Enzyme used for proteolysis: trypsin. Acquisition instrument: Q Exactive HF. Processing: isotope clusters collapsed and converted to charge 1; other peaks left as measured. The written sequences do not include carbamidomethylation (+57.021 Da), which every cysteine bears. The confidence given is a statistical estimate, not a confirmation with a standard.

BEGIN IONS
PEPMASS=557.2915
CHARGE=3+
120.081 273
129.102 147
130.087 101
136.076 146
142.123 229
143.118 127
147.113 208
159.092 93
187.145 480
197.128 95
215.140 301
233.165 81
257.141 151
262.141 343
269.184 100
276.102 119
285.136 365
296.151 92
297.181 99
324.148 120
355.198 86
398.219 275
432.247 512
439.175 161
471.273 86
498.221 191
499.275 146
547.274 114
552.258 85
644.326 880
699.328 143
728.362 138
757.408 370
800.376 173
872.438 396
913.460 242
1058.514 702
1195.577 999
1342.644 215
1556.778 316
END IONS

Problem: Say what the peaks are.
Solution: immonium F = 120.081; y1-H2O = 129.102; y1-NH3 = 130.087; y1 = 147.113; immonium W = 159.092; a2 = 187.145; b2-H2O = 197.128; b2 = 215.140; int(FH-CO) = 257.141; y2 = 262.141; int(FH) = 285.136; int(HW-CO) = 296.151; int(HW) = 324.148; int(LFH) = 398.219; y4 = 432.247; int(HWD) = 439.175; int(PDGLD) = 498.221; y5 = 547.274; int(HWDL) = 552.258; y6 = 644.326; y12 2+ = 728.362; y7 = 757.408; y8 = 872.438; b7 = 913.460; y9 = 1058.514; y10 = 1195.577; y11 = 1342.644; y13 = 1556.778

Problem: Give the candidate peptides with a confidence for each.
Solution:
1) ITLFHWDLPDGLDK, probability 0.99